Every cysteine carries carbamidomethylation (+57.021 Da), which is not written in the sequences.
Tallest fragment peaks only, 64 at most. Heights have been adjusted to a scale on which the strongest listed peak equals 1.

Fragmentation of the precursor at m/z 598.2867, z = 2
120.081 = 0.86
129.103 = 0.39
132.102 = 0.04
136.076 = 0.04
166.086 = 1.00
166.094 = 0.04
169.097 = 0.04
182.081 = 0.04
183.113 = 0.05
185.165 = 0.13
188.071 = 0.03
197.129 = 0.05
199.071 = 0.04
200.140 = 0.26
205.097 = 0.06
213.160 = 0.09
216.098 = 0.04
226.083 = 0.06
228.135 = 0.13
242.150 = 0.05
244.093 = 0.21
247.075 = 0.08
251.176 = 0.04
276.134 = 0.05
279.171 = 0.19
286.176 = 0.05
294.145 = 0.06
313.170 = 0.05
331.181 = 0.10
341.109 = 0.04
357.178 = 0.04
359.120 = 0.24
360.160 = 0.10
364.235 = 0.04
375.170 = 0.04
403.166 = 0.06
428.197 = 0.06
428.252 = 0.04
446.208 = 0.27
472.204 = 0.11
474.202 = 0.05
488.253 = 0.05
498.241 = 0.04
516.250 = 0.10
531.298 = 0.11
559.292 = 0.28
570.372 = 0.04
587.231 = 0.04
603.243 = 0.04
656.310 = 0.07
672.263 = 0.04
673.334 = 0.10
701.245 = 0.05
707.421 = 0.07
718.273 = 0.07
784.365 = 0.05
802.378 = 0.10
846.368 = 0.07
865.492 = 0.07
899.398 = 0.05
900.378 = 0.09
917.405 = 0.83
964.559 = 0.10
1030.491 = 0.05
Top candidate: AKMDINEDLF, 0.99
Molecular formula: C52H82N12O18S; Mass error: -0.2 ppm; Matched intensity: 73%; Backbone bonds with an ion: 8 of 9; Residues whose order the peaks leave open: A1-K2
Explained peaks:
120.081 = 0.86 "imm. F"
129.103 = 0.39 "none"
132.102 = 0.04 "none"
136.076 = 0.04 "none"
166.086 = 1.00 "y1"
166.094 = 0.04 "none"
169.097 = 0.04 "none"
182.081 = 0.04 "none"
183.113 = 0.05 "b2-NH3"
185.165 = 0.13 "none"
188.071 = 0.03 "none"
197.129 = 0.05 "none"
199.071 = 0.04 "none"
200.140 = 0.26 "b2"
205.097 = 0.06 "none"
213.160 = 0.09 "none"
216.098 = 0.04 "NE-CO internal"
226.083 = 0.06 "NE-H2O internal"
228.135 = 0.13 "IN internal"
242.150 = 0.05 "none"
244.093 = 0.21 "NE internal"
247.075 = 0.08 "MD internal"
251.176 = 0.04 "none"
276.134 = 0.05 "none"
279.171 = 0.19 "y2"
286.176 = 0.05 "none"
294.145 = 0.06 "none"
313.170 = 0.05 "b3-H2O"
331.181 = 0.10 "b3"
341.109 = 0.04 "NED-H2O internal"
357.178 = 0.04 "INE internal"
359.120 = 0.24 "NED internal"
360.160 = 0.10 "MDI internal"
364.235 = 0.04 "none"
375.170 = 0.04 "KMD internal"
403.166 = 0.06 "none"
428.197 = 0.06 "b4-H2O"
428.252 = 0.04 "none"
446.208 = 0.27 "b4"
472.204 = 0.11 "DINE internal"
474.202 = 0.05 "MDIN internal"
488.253 = 0.05 "KMDI internal"
498.241 = 0.04 "none"
516.250 = 0.10 "none"
531.298 = 0.11 "a5"
559.292 = 0.28 "b5"
570.372 = 0.04 "none"
587.231 = 0.04 "none"
603.243 = 0.04 "none"
656.310 = 0.07 "b6-NH3"
672.263 = 0.04 "none"
673.334 = 0.10 "b6"
701.245 = 0.05 "none"
707.421 = 0.07 "none"
718.273 = 0.07 "none"
784.365 = 0.05 "b7-H2O"
802.378 = 0.10 "b7"
846.368 = 0.07 "none"
865.492 = 0.07 "none"
899.398 = 0.05 "b8-H2O"
900.378 = 0.09 "b8-NH3"
917.405 = 0.83 "b8"
964.559 = 0.10 "none"
1030.491 = 0.05 "b9"

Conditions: Sample source (organism): Caenorhabditis elegans. Experimental condition: strain: syp-4::ha(ie29); gfp::cosa-1(meIs8); genotype: HA-tagged SYP-4, GFP-tagged COSA-1; material: meiotic nuclei from germline; time: young adult (48 hours after L1); medium: peptone-enriched nematode growth medium with E. coli OP50; treatment: bait: anti-HA antibody (SYP-4::HA); extract: anti-HA immunoprecipitation, in-gel digestion. The peptides come from proteins digested with chymotrypsin.